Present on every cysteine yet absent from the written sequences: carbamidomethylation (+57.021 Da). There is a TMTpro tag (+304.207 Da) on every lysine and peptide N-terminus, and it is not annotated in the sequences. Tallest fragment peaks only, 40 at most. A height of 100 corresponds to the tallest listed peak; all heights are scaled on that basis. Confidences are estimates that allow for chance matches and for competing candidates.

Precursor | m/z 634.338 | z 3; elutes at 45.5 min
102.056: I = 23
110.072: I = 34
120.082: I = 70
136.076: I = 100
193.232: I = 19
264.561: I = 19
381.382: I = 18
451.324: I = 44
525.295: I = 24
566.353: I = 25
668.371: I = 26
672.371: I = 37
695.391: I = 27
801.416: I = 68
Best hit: GYFEYIEEDK (prob. 0.99)
PTMs: only the fixed ones
Chemical formula: C76[13C]14H131N13[15N]4O27
Bond coverage: 6 of 9
Source protein: Heterogeneous nuclear ribonucleoprotein U (Hnrnpu, Q3TWN5)
Residues whose order the peaks leave open: G1-Y2, Y5-E7
Labelled peaks:
102.056: I = 23 imm(E)
110.072: I = 34 n/a
120.082: I = 70 imm(F)
136.076: I = 100 imm(Y)
193.232: I = 19 n/a
264.561: I = 19 n/a
381.382: I = 18 n/a
451.324: I = 44 y1
525.295: I = 24 b2
566.353: I = 25 y2
668.371: I = 26 n/a
672.371: I = 37 b3
695.391: I = 27 y3
801.416: I = 68 b4

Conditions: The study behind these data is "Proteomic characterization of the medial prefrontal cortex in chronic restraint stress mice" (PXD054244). Organism(s): Mus musculus. Sample details: material: medial prefrontal cortex. The digest was prepared with trypsin. Mass spectrometer: Orbitrap Fusion Lumos.